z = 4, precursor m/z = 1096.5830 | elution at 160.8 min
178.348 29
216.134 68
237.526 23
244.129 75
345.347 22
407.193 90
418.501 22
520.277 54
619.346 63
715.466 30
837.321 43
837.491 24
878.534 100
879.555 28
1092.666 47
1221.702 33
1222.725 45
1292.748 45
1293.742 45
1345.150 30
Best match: [Carbamidomethyl]-SVYIVYTMLGDVSIFLVGKDEYDELALAETIYIITAAVK [uncertain, 40%]
Labelled peaks:
216.134 a2
244.129 b2
407.193 b3
520.277 b4
619.346 b5
715.466 y7
878.534 y8
1092.666 y10
1221.702 y11
1292.748 y12
1293.742 y12 13C

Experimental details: In terms of species, the sample is from Arabidopsis thaliana. Proteins were cut into peptides with trypsin.